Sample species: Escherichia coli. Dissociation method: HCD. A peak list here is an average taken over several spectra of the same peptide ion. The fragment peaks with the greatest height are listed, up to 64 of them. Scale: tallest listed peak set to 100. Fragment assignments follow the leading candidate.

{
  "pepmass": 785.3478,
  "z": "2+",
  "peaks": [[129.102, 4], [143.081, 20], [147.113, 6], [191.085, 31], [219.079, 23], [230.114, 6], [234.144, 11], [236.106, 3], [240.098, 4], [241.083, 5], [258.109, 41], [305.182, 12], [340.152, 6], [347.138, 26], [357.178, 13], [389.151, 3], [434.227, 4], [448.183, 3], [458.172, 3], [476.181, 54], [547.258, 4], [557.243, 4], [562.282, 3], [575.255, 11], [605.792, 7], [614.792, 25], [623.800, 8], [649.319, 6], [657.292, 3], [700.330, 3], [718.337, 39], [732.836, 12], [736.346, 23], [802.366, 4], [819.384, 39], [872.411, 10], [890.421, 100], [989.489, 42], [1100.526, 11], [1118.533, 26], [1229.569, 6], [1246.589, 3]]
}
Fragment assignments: {"476.181": "b4", "258.109": "int. QE", "718.337": "y7-H2O", "191.085": "a2", "347.138": "b3", "736.346": "y7", "219.079": "b2", "357.178": "int. QEV", "305.182": "y3", "234.144": "y2", "575.255": "b5", "649.319": "y6", "147.113": "y1", "230.114": "int. QE-CO", "434.227": "y4", "547.258": "a5", "129.102": "y1-H2O", "240.098": "int. QE-H2O", "557.243": "b5-H2O", "448.183": "a4", "458.172": "b4-H2O", "562.282": "y5", "389.151": "int. MQE"}
Assignment: SMQEVAM(cam)SSQEASK, probability 99%
Molecular formula: C61H104N18O26S2
Calculated mass: 1568.6811 Da
Matched intensity: 50%
Protein match: Biosynthetic arginine decarboxylase (speA, P21170)
Position in protein: 21-34
Species: Escherichia coli